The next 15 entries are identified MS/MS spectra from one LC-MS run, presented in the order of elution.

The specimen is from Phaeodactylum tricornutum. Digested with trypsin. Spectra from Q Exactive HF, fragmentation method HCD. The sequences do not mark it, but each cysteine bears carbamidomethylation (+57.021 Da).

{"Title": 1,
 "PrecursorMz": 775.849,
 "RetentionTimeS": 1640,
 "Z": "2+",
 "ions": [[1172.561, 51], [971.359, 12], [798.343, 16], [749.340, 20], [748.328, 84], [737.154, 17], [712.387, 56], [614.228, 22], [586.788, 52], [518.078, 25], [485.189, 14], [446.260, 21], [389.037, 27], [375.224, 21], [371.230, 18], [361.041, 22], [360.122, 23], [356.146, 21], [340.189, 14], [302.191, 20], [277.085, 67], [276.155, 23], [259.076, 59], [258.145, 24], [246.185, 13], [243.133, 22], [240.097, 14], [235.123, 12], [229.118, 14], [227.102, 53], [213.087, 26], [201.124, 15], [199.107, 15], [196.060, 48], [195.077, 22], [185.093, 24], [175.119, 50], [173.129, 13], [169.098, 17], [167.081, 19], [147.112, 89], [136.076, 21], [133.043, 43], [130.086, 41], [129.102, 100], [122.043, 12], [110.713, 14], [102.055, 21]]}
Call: EM(ox)TPEEEEIAVEK isolated at M+1
Chance of being right: 0.99
Labelled peaks:
y1-H2O 129.102
y1 147.112
b2 277.085
b2-H2O 259.076
y10(2+) 586.788
y10 1172.561
y1-NH3 130.086
b2-CH4SO 213.087
y2-H2O 258.145
b3-H2O 360.122
y2 276.155
int PEEEE 614.228
int PEE 356.146
y3 375.224
y4 446.260
a1 102.055
int PEEE 485.189

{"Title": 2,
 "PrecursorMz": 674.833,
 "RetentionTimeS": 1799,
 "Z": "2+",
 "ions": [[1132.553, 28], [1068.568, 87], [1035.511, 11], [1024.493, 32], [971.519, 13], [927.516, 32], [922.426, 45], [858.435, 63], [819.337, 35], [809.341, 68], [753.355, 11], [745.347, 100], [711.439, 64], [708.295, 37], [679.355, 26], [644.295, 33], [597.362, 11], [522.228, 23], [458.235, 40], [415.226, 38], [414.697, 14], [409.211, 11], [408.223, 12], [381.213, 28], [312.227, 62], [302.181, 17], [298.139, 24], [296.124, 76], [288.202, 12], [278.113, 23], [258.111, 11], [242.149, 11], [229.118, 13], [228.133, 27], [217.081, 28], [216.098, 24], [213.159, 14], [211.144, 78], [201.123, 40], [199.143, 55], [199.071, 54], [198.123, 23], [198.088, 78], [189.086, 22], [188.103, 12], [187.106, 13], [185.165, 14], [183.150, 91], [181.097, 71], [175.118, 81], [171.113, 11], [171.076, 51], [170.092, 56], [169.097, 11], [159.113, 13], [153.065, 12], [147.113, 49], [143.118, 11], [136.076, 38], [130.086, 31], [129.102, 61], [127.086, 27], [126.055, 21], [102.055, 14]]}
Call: QSPLLTADEM(ox)AR isolated at M+1
Chance of being right: 0.99
Labelled peaks:
y7-CH4SO 745.347
y10-CH4SO 1068.568
y1 175.118
b2-H2O 198.088
b3-NH3 296.124
y7 809.341
b2-NH3 199.071
y8 922.426
y4-CH4SO 458.235
y6 708.295
y6-CH4SO 644.295
y10 1132.553
b2 216.098
y4 522.228
Imm-E 102.055
a2 188.103
b4-H2O 408.223
y9 1035.511
b4-NH3 409.211

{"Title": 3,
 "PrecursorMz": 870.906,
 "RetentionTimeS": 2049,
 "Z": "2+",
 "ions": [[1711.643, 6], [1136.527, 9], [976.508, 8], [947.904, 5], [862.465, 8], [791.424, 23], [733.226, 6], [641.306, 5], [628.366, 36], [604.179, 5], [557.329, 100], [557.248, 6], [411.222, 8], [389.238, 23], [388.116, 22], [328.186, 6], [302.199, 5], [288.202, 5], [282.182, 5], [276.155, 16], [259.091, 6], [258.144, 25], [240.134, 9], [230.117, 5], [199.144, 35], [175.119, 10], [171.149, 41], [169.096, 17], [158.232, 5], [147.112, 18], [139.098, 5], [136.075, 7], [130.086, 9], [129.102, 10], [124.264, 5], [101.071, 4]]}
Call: VVEEM(ox)CNAYAPALEK isolated at M+1
Chance of being right: 0.99
Labelled peaks:
y5 557.329
a2 171.149
y6 628.366
b2 199.144
y2-H2O 258.144
y7 791.424
y3 389.238
y1 147.112
int AP 169.096
y2 276.155
y1-H2O 129.102
y1-NH3 130.086
int APA 240.134
y8 862.465
int PALE 411.222
y9 976.508
Imm-Y 136.075
b3 328.186
int EE 259.091
int PAL 282.182

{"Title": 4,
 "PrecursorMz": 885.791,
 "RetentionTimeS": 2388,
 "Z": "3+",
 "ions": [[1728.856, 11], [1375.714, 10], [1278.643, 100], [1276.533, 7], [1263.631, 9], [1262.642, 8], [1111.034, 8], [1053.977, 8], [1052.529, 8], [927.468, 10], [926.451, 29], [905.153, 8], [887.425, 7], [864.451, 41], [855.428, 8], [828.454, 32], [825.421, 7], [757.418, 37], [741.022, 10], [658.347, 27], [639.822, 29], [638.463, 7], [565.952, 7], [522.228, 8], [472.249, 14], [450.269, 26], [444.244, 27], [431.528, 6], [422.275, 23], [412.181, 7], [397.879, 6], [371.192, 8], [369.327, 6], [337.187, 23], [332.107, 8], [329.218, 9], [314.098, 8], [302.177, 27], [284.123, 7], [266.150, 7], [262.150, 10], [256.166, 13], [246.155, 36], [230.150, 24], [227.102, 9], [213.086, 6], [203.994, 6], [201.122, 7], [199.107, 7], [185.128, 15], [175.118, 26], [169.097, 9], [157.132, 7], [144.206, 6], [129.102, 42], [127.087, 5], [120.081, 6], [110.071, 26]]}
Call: TKVDPEGQAPPAAIPESHAVSVPEAR isolated at M+2
Chance of being right: 0.99
Labelled peaks:
y12 1278.643
y17(2+) 864.451
y7 757.418
y2 246.155
y8 828.454
b9 926.451
y12(2+) 639.822
b4 444.244
y6 658.347
y1 175.118
Imm-H 110.071
int PPAAI 450.269
b2 230.150
int APPA 337.187
int AI 185.128
y4 472.249
int AAI 256.166
b14 1375.714
b5-H2O(2+) 262.150
b3 329.218
int PE 227.102
int AP 169.097
b13 1262.642
y10 1052.529
int PESHA 522.228
b8 855.428
int AI-CO 157.132
int PEGQ 412.181
int APP 266.150
int PEG 284.123
int PE-CO 199.107
int DP 213.086

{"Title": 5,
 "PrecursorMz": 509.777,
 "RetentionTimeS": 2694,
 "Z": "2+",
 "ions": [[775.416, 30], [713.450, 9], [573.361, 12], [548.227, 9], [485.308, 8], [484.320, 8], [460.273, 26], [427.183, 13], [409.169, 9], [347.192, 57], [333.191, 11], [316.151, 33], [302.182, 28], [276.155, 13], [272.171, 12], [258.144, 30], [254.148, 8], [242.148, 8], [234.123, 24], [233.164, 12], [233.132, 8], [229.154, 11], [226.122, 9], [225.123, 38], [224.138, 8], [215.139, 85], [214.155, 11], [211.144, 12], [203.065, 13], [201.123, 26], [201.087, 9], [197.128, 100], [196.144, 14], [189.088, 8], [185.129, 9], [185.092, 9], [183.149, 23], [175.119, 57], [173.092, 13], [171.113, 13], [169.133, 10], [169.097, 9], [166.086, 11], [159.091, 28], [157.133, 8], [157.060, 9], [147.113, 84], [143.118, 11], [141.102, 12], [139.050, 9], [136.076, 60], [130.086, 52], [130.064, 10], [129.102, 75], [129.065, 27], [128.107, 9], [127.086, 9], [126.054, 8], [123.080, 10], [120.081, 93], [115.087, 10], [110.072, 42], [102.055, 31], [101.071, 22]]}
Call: ELSDLIAEK isolated at M+1
Chance of being right: 0.99
Labelled peaks:
a2 215.139
y1 147.113
y1-H2O 129.102
y3 347.192
y1-NH3 130.086
b2-H2O 225.123
int LSD 316.151
a1 102.055
y7 775.416
y2-H2O 258.144
y4 460.273
y2 276.155
b4-H2O 427.183
y5 573.361

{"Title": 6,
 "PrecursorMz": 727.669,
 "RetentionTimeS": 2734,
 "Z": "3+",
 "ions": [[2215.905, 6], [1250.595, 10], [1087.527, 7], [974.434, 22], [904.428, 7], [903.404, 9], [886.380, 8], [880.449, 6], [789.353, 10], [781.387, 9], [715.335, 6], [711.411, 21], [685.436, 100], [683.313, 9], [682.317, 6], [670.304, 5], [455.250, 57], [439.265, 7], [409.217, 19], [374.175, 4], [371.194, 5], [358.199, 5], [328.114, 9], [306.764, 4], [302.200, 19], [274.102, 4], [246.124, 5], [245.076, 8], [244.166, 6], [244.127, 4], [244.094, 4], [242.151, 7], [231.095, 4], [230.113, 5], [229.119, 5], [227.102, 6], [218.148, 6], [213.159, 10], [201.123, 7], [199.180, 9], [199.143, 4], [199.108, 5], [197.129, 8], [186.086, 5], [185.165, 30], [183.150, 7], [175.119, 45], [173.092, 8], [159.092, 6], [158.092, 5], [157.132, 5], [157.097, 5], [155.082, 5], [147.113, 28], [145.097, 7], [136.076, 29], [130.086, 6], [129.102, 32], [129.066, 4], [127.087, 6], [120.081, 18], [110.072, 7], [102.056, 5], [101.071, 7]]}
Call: VLTDGEDEAYLANGAHDAYR isolated at M+1
Chance of being right: 0.90
Labelled peaks:
y1 175.119
a2 185.165
Imm-Y 136.076
y9 974.434
y3 409.217
y11 1250.595
b2 213.159
y7 789.353
y8 903.404
b17(2+) 886.380
Imm-H 110.072
y10 1087.527
Imm-E 102.056
y1-NH3 158.092
int TDG 274.102

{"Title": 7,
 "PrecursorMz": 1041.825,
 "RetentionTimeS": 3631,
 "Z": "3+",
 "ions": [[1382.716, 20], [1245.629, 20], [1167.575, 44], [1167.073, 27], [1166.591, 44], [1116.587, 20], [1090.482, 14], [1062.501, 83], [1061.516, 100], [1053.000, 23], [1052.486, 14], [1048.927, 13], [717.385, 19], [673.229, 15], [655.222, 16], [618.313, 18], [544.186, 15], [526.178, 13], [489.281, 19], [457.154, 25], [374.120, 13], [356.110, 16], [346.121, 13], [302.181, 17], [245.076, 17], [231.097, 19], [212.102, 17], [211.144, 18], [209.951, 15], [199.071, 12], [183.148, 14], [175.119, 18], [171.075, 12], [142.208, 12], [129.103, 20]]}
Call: EDETSEVPLPNSGPASEHENTALVENISR isolated at M+2
Chance of being right: 0.90
Labelled peaks:
y20(2+) 1061.516
y22(2+) 1166.591
b4-H2O 457.154
y20-NH3(2+) 1053.000
y12 1382.716
y11 1245.629
y10 1116.587
int ET 231.097
y4 489.281
y6 717.385
int PL 211.144
y1 175.119
y5 618.313
int PN 212.102
b2 245.076
b3-H2O 356.110
b6-H2O 673.229
b5-H2O 544.186
y20-H2O(2+) 1052.486
int PL-CO 183.148
b3 374.120
a3 346.121

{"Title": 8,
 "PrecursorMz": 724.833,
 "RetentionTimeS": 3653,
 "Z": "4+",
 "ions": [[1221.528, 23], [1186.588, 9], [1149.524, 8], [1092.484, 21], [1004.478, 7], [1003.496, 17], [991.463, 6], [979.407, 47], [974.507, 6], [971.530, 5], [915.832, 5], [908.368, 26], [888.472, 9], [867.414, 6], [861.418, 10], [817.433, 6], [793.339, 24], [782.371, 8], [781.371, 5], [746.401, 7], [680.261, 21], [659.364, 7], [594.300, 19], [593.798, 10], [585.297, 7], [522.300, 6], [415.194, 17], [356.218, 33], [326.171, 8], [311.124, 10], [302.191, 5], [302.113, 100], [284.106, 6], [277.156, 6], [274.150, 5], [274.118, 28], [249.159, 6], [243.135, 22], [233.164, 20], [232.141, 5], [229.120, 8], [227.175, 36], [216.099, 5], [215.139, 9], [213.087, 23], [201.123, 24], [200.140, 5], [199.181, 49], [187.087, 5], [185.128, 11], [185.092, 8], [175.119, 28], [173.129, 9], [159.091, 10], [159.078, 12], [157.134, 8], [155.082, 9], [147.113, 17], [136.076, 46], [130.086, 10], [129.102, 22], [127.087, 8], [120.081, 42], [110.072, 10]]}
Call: GTSIICHNESPDM(ox)YASIDAASHALYR isolated at M+1
Chance of being right: 0.85
Labelled peaks:
Imm-Y 136.076
y1 175.119
y11-NH3(2+) iso1 594.300
y9 1003.496
b2 159.078
Imm-H 110.072
y11-NH3(2+) 593.798
y8 888.472
y11-NH3 1186.588
y6 746.401
y5 659.364
y7 817.433
y4 522.300

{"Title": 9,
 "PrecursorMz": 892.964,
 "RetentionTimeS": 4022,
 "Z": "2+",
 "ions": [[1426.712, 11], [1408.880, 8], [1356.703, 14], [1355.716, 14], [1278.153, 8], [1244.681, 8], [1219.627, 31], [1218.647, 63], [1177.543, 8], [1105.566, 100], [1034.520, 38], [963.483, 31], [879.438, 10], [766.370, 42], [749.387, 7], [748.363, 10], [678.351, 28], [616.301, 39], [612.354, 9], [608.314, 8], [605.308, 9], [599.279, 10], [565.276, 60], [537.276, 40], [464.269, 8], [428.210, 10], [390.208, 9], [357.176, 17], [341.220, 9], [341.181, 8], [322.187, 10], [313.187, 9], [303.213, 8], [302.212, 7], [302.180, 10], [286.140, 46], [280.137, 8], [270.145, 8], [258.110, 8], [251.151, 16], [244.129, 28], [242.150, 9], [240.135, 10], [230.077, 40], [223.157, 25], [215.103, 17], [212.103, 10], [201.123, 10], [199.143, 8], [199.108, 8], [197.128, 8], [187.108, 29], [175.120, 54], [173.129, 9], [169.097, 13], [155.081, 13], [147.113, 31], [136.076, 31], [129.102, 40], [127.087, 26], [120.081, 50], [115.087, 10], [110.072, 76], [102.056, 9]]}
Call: DVAAAHIAAAYLPEASGR isolated at M+2
Chance of being right: 0.99
Labelled peaks:
y11 1105.566
Imm-H 110.072
y12 1218.647
b6 565.276
y1 175.120
b3 286.140
a6 537.276
y6 616.301
y10 1034.520
Imm-Y 136.076
y9 963.483
a2 187.108
b7 678.351
int HI-CO 223.157
b4 357.176
b2 215.103
int HI 251.151
y13 1355.716
b5 428.210
int AHI 322.187
y6-NH3 599.279
int VAA 242.150
Imm-E 102.056
y4 390.208
int VAAA 313.187
b8 749.387

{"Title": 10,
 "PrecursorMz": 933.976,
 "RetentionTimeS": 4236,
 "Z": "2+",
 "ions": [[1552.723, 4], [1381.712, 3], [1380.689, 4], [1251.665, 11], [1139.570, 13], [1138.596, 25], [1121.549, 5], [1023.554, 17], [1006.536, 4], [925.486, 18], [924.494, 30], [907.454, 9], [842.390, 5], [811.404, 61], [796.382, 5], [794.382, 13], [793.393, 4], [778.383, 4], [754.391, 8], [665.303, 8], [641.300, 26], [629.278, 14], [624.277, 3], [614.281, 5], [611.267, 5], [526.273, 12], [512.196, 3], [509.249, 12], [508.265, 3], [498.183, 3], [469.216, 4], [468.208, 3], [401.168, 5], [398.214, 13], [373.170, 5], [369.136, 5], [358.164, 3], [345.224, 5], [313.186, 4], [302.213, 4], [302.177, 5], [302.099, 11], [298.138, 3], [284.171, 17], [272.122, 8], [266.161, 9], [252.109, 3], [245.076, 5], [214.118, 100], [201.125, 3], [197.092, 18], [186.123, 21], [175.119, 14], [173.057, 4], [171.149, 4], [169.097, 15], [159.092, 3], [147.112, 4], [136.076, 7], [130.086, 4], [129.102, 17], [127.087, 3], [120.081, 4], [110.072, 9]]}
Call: VNVGDELDVIGLDQNHK isolated at M+2
Chance of being right: 0.99
Labelled peaks:
b2 214.118
y7 811.404
y8 924.494
y5 641.300
y10 1138.596
a2 186.123
b2-NH3 197.092
y2 284.171
y9 1023.554
y1-H2O 129.102
y7-NH3 794.382
y3 398.214
y4-NH3 509.249
y4 526.273
int GDE 302.099
y11 1251.665
y8-NH3 907.454
y2-H2O 266.161
Imm-H 110.072
int VGD 272.122
y6 754.391
int VGDE 401.168
y10-NH3 1121.549
b6 614.281
int DE 245.076
b8 842.390
y1-NH3 130.086
y1 147.112
y7-H2O 793.393
y9-NH3 1006.536
b3 313.186
int GD 173.057
y5-NH3 624.277
int NH 252.109
b5-NH3 468.208
y4-H2O 508.265

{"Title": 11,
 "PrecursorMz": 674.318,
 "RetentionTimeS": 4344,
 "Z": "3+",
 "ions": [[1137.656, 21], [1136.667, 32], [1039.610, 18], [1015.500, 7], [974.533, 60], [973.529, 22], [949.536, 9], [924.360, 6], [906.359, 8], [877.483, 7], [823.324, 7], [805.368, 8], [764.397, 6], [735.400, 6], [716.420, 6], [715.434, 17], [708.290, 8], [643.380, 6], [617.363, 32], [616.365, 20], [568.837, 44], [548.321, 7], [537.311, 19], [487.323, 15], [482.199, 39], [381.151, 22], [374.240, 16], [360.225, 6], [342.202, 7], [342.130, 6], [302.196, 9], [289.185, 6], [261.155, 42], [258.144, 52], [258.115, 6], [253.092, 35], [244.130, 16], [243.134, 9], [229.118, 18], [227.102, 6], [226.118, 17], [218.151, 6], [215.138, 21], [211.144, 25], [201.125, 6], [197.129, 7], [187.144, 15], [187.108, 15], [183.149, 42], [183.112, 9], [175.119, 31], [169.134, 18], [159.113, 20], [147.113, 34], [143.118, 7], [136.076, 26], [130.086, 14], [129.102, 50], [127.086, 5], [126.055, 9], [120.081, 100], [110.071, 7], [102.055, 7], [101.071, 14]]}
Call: DHQTPEDTM(ox)SFVELLNK isolated at M+1
Chance of being right: 0.99
Labelled peaks:
Imm-F 120.081
y1-H2O 129.102
y2 261.155
b4 482.199
b2 253.092
y1 147.113
y5 iso1 617.363
b3 381.151
y5 616.365
y6 715.434
y2-NH3 244.130
y3 374.240
y4 487.323
y1-NH3 130.086
Imm-Q 101.071
y8 949.536
b8-H2O 906.359
b6 708.290
Imm-H 110.071
Imm-E 102.055
int VEL 342.202
b7 823.324
int PED 342.130
b8 924.360

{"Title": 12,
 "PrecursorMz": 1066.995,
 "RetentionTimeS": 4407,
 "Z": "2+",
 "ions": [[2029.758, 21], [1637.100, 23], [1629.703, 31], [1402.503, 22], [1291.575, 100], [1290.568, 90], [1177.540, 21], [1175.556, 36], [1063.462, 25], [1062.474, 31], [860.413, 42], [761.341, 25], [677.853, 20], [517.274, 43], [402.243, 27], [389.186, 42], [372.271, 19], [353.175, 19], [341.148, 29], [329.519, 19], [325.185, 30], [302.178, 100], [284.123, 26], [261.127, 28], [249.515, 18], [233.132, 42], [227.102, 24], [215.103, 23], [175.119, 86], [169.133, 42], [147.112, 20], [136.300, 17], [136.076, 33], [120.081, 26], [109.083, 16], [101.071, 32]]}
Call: M(ox)LQGGPEIDLSDVEDDNLR isolated at M+1
Chance of being right: 0.99
Labelled peaks:
y1 175.119
y4 517.274
a2 233.132
b3 389.186
y7 860.413
y10 1175.556
Imm-Q 101.071
y9 1062.474
b3-CH4SO 325.185
int GGPE 341.148
b2 261.127
y3 402.243
int GPE 284.123
y6 761.341

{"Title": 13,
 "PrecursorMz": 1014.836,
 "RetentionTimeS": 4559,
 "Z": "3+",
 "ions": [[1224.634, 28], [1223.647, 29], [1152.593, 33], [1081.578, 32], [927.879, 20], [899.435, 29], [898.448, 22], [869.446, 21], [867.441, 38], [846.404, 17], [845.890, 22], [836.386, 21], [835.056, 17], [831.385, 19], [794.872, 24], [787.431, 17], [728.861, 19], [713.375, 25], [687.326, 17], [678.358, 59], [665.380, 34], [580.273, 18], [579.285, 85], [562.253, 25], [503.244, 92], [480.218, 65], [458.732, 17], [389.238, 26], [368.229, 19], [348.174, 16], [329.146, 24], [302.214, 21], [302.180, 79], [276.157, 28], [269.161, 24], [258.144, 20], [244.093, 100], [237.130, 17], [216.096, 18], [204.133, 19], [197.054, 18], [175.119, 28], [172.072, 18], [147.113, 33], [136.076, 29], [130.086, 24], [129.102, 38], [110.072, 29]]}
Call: DQVHVVHTIGGDDTNTQAATLSDYLLEK isolated at M+2
Chance of being right: 0.95
Labelled peaks:
b2 244.093
b5 579.285
b4 480.218
b6 678.358
y1-H2O 129.102
y7 867.441
y5 665.380
y1 147.113
y10 1152.593
y9 1081.578
Imm-H 110.072
y11 1223.647
b8-NH3 899.435
Imm-Y 136.076
y2 276.157
y3 389.238
b5-NH3 562.253
b15(2+) 794.872
y1-NH3 130.086
b8-H2O 898.448
b16-H2O(2+) 836.386
y2-H2O 258.144
a2 216.096
b13(2+) 687.326
b8(2+) 458.732

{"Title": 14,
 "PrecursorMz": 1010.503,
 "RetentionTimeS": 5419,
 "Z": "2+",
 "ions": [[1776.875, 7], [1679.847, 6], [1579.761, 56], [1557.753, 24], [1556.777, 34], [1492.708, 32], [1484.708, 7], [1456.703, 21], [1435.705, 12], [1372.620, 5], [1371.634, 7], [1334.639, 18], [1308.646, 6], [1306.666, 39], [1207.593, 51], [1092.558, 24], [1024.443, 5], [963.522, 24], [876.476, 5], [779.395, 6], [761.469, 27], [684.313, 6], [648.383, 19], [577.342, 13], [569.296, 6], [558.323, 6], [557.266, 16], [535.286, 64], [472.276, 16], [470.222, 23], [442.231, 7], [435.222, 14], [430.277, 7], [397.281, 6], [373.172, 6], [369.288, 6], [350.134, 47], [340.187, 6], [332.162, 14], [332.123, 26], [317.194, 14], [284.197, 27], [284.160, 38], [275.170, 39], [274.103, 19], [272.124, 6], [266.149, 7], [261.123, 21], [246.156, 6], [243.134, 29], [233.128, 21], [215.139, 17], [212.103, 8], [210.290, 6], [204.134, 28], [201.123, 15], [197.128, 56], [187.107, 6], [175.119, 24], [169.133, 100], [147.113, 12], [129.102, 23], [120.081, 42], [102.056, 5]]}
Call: LEPVSGEVDESDLAFLAAR isolated at M+2
Chance of being right: 0.90
Labelled peaks:
y15 1579.761
y11 1207.593
Imm-F 120.081
y12 1306.666
int PVS 284.160
b2 243.134
y7 761.469
y9 963.522
y10 1092.558
y1 175.119
int PVSGE 470.222
y6 648.383
int SGE 274.103
a2 215.139
y3 317.194
y5 577.342
y13 1435.705
y4 430.277
int PVS-H2O 266.149
b3 340.187
int PVSGEV 569.296
int VSGE 373.172
y2 246.156
Imm-E 102.056

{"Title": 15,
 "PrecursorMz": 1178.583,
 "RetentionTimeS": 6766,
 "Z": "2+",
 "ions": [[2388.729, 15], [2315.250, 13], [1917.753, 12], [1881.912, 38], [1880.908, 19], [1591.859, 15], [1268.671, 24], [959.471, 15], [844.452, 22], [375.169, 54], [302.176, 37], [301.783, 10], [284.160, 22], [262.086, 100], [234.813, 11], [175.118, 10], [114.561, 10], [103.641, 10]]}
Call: TCIVPGEAGSN(deam)PLVDALQDELR isolated at M+1
Chance of being right: 0.85
Competing matches: TCIVPGEAGSNPLVDALQDELR isolated at M+2 [0.05]
Labelled peaks, assuming the first:
b2 262.086
b3 375.169
y18 1881.912
y11 1268.671
y7 844.452
y8 959.471
y1 175.118